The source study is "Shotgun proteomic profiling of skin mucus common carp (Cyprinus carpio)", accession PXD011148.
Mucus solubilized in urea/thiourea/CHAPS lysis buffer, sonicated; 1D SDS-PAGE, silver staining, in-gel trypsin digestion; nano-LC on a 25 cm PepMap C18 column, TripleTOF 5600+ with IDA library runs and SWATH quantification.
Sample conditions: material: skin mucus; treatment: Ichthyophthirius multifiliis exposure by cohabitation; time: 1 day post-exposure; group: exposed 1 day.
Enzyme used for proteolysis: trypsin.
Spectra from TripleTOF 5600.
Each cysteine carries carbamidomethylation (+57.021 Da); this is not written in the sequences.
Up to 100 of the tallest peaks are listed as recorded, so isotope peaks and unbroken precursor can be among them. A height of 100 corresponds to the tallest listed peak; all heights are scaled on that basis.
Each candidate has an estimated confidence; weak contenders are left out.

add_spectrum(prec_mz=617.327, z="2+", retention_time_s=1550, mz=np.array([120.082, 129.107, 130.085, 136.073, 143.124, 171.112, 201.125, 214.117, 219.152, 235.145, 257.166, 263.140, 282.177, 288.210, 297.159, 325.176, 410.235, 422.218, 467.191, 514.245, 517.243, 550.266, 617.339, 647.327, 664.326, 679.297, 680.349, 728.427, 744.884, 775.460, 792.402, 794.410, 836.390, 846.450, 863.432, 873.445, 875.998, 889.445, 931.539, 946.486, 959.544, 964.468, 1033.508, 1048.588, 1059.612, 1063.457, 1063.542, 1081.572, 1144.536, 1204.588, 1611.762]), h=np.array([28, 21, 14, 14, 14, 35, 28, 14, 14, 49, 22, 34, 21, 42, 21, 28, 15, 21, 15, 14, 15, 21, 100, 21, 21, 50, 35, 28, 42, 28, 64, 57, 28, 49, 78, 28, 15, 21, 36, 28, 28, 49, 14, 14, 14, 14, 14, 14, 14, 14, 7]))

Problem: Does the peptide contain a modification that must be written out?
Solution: Yes: oxidation on M10.

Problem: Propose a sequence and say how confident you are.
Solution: AVVTAIEQAM[+15.9949]GK
Match probability: 99%

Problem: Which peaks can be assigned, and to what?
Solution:
130.085  y1-NH3
171.112  b2
550.266  y5
679.297  y6
792.402  y7
863.432  y8
964.468  y9
1063.542  y10

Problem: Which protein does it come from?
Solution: Selenoprotein W-like (A0A8C2E646), residues 75 to 86.

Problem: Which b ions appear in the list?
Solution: b2.

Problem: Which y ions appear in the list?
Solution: y5, y6, y7, y8, y9 and y10.